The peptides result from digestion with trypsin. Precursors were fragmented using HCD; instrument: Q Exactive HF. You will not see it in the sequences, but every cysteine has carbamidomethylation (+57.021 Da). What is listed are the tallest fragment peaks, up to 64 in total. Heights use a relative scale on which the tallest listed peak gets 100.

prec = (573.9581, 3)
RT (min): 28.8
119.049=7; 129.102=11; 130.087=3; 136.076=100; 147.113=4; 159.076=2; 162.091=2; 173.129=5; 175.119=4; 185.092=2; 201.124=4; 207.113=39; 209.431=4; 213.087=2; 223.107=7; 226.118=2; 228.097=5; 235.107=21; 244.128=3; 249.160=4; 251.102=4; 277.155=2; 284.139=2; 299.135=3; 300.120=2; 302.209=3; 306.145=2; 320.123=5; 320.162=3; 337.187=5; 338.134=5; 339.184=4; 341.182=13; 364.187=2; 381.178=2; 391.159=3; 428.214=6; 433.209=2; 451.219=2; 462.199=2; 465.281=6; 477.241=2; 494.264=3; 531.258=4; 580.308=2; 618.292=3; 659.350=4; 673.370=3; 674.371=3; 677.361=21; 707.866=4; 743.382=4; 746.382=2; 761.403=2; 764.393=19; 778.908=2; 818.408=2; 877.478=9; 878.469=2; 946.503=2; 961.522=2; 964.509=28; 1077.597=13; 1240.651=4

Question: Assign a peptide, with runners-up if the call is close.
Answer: YAASSYLSLSPDKW[Trp->Kynurenin]K, fairly confident

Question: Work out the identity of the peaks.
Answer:
| m/z | ion |
|---|---|
| 129.102 | y1-H2O |
| 130.087 | y1-NH3 |
| 136.076 | immonium Y |
| 147.113 | y1 |
| 159.076 | AS internal |
| 173.129 | LS-CO internal |
| 185.092 | SP internal |
| 201.124 | LS internal |
| 207.113 | a2 |
| 213.087 | PD internal |
| 223.107 | SY-CO internal |
| 235.107 | b2 |
| 244.128 | DK internal |
| 249.160 | YL-CO internal |
| 251.102 | SY internal |
| 277.155 | YL internal |
| 300.120 | SPD internal |
| 306.145 | b3 |
| 320.123 | SSY-H2O internal |
| 320.162 | y2-NH3 |
| 337.187 | y2 |
| 338.134 | SSY internal |
| 339.184 | y5++ |
| 341.182 | PDK internal |
| 364.187 | SYL internal |
| 428.214 | SPDK internal |
| 451.219 | SSYL internal |
| 462.199 | b5-H2O |
| 465.281 | y3 |
| 531.258 | PDKW[Trp->Kynurenin] internal |
| 580.308 | y4 |
| 659.350 | y5-H2O |
| 677.361 | y5 |
| 707.866 | y12++ |
| 743.382 | y13++ |
| 746.382 | y6-H2O |
| 764.393 | y6 |
| 778.908 | y14++ |
| 877.478 | y7 |
| 946.503 | y8-H2O |
| 964.509 | y8 |
| 1077.597 | y9 |
| 1240.651 | y10 |

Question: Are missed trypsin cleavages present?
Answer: Number missed: 1, directly after K13.

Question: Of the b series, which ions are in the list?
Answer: b2 and b3.

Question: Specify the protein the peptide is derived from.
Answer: Ig-like domain-containing protein (A0A452QA21, Ursus americanus), residues 75 to 89; it is shared, with other genes numbering 6.

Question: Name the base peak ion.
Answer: m/z 136.076: immonium Y, the immonium ion of tyrosine.